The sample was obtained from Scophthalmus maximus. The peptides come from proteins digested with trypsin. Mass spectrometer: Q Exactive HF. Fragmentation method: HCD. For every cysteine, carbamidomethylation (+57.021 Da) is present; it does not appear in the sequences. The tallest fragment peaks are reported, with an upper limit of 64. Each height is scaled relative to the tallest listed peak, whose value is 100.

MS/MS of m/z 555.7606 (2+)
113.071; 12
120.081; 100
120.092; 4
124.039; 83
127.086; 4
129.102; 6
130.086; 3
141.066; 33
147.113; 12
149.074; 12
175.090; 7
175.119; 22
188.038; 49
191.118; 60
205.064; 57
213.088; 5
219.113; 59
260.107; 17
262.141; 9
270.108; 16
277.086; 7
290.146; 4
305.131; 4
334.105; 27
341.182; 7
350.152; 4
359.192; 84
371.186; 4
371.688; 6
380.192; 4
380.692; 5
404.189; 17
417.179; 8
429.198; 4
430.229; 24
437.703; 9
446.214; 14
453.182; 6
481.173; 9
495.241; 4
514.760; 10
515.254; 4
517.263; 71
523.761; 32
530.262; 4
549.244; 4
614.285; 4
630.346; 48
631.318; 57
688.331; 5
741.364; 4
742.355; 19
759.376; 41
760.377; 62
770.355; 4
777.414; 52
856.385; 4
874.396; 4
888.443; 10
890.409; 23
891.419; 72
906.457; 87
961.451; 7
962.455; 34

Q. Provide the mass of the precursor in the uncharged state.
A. 1109.507 Da; that is (m/z − 1.00728) times 2.

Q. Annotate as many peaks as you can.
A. 147.11 [y1 +K] | 262.14 [y2 +D] | 359.19 [y3 +P] | 430.23 [y4 +A] | 517.26 [y5 +S] | 630.35 [y6 +L] | 777.41 [y7 +F] | 906.46 [y8 +E] | 205.06 [b2 +GM[+15.9949]] | 334.11 [b3 +E] | 481.17 [b4 +F] | 129.10 [y1-H2O] | 130.09 [y1-NH3] | 341.18 [y3-H2O] | 888.44 [y8-H2O] | 141.07 [b2-CH4SO] | 270.11 [b3-CH4SO] | 417.18 [b4-CH4SO] | 530.26 [b5-CH4SO] | 688.33 [b7-CH4SO] | 453.18 [a4] | 523.76 [parent-CH4SO^2] | 213.09 [PD internal] | 277.09 [M[+15.9949]E internal] | 120.08 [immonium F]

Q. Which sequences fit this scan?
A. GM[+15.9949]EFLSAPDK
Estimated confidence: 99%
Other possibilities: none
Likely also present: FAMQNLNDR, charge 2, m/z 554.76; its peaks: 175.12 [y1] | 219.11 [b2] | 290.15 [y2] | 350.15 [b3] | 404.19 [y3] | 631.32 [y5] | 759.38 [y6] | 890.41 [y7] | 961.45 [y8]